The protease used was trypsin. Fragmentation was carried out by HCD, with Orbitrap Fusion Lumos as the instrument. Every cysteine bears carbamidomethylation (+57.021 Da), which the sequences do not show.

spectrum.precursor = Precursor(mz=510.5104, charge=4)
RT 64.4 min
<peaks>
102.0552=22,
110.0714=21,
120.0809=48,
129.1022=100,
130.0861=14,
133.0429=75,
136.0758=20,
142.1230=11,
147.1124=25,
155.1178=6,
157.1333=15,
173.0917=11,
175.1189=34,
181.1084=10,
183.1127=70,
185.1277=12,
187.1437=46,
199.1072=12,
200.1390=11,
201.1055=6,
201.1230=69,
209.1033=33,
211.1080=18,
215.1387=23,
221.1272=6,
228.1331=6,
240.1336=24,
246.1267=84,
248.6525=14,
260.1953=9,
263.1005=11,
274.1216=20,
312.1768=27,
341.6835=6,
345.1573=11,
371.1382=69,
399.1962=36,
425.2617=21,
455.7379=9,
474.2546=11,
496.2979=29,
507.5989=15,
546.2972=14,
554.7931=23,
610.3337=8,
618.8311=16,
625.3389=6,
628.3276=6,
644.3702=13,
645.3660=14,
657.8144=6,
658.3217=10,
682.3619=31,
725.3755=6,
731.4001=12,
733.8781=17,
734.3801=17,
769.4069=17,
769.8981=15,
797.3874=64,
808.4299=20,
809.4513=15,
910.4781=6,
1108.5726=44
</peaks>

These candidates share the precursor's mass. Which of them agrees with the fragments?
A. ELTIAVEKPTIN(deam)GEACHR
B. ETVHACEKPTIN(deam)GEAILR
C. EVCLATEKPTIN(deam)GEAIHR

The answer is EVCLATEKPTIN(deam)GEAIHR, option C.

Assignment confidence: high, 99%
Assignments:
102.0552	a1
110.0714	imm(H)
133.0429	imm(C(cam))
157.1333	internal-LA-28
173.0917	internal-AT
175.1189	y1
185.1277	internal-LA
187.1437	internal-TI-28
199.1072	internal-PT
201.1230	a2
211.1080	b2-18
215.1387	internal-TI
246.1267	internal-CL-28
248.6525	y4(2+)
274.1216	internal-CL
312.1768	y2
341.6835	y6(2+)
345.1573	internal-CLA
371.1382	b3-18
399.1962	y7(2+)
425.2617	y3
455.7379	y8(2+)
496.2979	y4
554.7931	y10(2+)
618.8311	y11(2+)
625.3389	y5
682.3619	y6
725.3755	y13-17(2+)
733.8781	y13(2+)
734.3801	y13(2+) iso1
769.4069	y14(2+)
797.3874	y7
910.4781	y8
1108.5726	y10